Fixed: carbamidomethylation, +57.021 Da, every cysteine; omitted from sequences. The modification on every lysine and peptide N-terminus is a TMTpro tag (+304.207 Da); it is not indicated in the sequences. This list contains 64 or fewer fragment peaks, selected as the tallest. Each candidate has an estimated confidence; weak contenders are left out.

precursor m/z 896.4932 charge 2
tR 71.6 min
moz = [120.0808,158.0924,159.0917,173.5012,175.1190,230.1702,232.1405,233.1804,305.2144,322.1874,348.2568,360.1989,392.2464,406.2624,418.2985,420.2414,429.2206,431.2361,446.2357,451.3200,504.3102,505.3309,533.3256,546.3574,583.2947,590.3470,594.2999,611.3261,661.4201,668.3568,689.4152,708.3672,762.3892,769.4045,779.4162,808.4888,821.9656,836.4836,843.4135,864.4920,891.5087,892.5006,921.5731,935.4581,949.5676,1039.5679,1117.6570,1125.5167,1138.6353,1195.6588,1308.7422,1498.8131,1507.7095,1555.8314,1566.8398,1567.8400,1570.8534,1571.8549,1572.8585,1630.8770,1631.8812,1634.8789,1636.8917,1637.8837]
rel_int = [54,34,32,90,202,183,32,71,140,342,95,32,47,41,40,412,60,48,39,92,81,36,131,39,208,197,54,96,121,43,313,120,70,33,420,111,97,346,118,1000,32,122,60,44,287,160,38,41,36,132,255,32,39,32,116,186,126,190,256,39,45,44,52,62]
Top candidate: DLGVFIPAPM[Oxidation]AQGR - 0.99
Mods: oxidation on M10
Monoisotopic mass: 1790.9674 Da
Backbone bonds with an ion: 11 of 13
Observed mass: 1790.972 Da
Order not shown by the fragments: P7-A8, P9-M10
Peak assignments:
- imm F, 120.0808
- y1-NH3, 158.0924
- y1, 175.1190
- y2, 232.1405
- tag ion, 305.2144
- y3, 360.1989
- a1, 392.2464
- b1, 420.2414
- y4, 431.2361
- a2, 505.3309
- b2, 533.3256
- b3, 590.3470
- y6-CH4SO, 611.3261
- a4, 661.4201
- b4, 689.4152
- y8-CH4SO, 779.4162
- a5, 808.4888
- b5, 836.4836
- y8, 843.4135
- precursor-CH4SO++, 864.4920
- y9-CH4SO, 892.5006
- a6, 921.5731
- b6, 949.5676
- y10-CH4SO, 1039.5679
- b8, 1117.6570
- y11-CH4SO, 1138.6353
- y12-CH4SO, 1195.6588
- y13-CH4SO, 1308.7422

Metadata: The sample analysed here came from Rattus norvegicus. The sample: material: whole brain. Cleaved with trypsin. The spectra come from Orbitrap Fusion, and fragmentation was by HCD.